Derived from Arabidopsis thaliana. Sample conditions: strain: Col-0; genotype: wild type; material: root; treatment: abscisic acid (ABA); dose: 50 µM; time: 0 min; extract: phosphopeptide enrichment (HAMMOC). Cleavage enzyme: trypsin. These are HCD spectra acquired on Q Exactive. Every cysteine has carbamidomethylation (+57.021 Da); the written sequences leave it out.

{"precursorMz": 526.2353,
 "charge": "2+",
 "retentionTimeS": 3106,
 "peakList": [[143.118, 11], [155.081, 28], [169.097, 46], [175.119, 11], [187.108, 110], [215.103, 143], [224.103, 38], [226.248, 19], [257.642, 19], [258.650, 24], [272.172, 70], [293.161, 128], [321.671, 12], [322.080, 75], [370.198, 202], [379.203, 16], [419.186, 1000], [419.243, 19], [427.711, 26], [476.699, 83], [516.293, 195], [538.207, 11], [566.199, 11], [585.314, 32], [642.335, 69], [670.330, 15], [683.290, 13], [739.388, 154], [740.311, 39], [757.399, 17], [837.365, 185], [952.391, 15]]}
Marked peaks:
  175.119 y1
  272.172 y2
  419.243 y3
  516.293 y4
  258.650 y4^2
  683.290 y5
  740.311 y6
  837.365 y7
  419.186 y7^2
  952.391 y8
  476.699 y8^2
  215.103 b2
  585.314 y5-98
  293.161 y5-98^2
  642.335 y6-98
  321.671 y6-98^2
  739.388 y7-98
  370.198 y7-98^2
  427.711 y8-98^2
  187.108 a2
  155.081 PG internal
  322.080 PGS[Phospho] internal
  566.199 PGS[Phospho]PF internal
Likeliest peptide: VDPGS[Phospho]PFPR
How sure: 0.99
PTMs: phosphorylation on S5; Formula: C44H67N12O16P; Calculated monoisotopic mass: 1050.4536 Da; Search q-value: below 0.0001; Observed mass: 1050.456 Da; Order not fixed by the main ion series: none